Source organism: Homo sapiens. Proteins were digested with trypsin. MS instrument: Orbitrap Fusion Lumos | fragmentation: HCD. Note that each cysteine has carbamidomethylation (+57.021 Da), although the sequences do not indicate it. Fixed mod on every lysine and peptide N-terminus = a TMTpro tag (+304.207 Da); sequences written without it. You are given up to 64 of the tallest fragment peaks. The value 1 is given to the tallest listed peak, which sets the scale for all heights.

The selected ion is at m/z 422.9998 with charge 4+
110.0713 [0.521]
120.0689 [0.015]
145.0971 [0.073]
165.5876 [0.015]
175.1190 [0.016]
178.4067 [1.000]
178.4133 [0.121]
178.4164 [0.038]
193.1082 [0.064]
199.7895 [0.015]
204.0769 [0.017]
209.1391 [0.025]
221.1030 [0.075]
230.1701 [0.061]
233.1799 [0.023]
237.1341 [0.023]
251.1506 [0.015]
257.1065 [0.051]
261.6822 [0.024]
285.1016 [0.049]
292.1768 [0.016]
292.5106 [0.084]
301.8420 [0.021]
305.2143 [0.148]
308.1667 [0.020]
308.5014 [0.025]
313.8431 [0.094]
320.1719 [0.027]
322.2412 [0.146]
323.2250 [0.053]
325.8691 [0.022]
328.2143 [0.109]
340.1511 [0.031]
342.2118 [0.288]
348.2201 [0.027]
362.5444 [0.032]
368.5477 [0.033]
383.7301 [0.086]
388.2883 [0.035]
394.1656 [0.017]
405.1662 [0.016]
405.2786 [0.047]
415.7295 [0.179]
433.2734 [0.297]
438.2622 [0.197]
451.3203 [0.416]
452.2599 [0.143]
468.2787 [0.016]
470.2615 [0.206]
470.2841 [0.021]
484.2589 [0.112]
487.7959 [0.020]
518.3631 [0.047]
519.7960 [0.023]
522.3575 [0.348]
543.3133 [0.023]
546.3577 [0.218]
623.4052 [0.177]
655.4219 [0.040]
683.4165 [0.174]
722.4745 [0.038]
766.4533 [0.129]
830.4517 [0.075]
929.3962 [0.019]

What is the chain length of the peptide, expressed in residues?
Its length is 9 residues.

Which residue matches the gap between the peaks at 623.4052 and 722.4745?
The spacing of 99.0693 matches valine (V), whose residue mass is 99.0684.

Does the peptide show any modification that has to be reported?
Yes, report oxidation on M4.

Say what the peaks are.
immonium H at 110.0713, internal HV-CO at 209.1391, internal HV at 237.1341, internal IH at 251.1506, internal HM[Oxidation]-CO at 257.1065, y2 2+ at 261.6822, internal HM[Oxidation] at 285.1016, tag ion at 305.2143, b3 2+ at 342.2118, a1 at 405.2786, b4 2+ at 415.7295, b1 at 433.2734, y1 at 451.3203, b5 2+ at 484.2589, a2 at 518.3631, y2 at 522.3575, b2 at 546.3577, y3 at 623.4052, a3 at 655.4219, b3 at 683.4165, y4 at 722.4745, b4-CH4SO at 766.4533, b4 at 830.4517

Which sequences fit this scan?
QIHM[Oxidation]HVTAK
Confidence: 0.99
Not ruled out: nothing close

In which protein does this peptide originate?
Translation initiation factor eIF2B subunit epsilon (EIF2B5, Q13144), residues 286 to 294.

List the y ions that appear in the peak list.
y1, y2, y3 and y4.

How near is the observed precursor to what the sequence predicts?
Calculated m/z 422.9995 implies an error of +0.7 ppm.

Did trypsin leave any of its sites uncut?
None.